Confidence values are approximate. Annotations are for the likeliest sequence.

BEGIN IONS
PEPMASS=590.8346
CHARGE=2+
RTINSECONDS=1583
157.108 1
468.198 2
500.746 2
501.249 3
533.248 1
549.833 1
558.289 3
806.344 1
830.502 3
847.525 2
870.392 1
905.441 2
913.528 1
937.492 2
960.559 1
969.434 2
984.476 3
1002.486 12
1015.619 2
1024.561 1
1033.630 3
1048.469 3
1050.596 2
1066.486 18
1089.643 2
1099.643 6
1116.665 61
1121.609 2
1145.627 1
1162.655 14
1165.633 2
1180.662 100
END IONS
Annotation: 830.502 b(8)-NH3, 847.525 b(8), 960.559 y(10)-CH4SO, 1015.619 b(10), 1024.561 y(10), 1180.662 precursor
Putative peptide: RPGPLLGRPAM(+15.99)
Estimated confidence: 0.90
Modifications: oxidation on M11
Formula: C51H89N17O13S
Precursor error: -0.0 ppm
Matched intensity: 42%
Bonds covered: 3 of 10
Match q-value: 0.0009
Protein's organism: Homo sapiens
Measured neutral mass: 1179.655 Da

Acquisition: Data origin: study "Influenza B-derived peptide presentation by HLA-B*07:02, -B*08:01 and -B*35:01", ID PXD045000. The sample analysed here came from Homo sapiens. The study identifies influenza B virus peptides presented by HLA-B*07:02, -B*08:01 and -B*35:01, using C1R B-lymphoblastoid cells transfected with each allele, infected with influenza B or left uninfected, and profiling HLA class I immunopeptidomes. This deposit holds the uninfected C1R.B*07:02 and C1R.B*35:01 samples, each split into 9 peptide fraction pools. Cryomilled cell lysis, HLA-I immunoaffinity purification with W6/32, acid elution, RP-HPLC fractionation pooled into 9 pools, iRT peptides spiked; DDA LC-MS/MS on Q Exactive Plus. Sample details: strain: C1R.B*07:02; material: B-lymphoblastoid cells; genotype: transfected with HLA-B*07:02; treatment: uninfected; extract: HLA class I peptides immunopurified with W6/32 antibody; fraction: pool 6. Digestion enzyme: none used.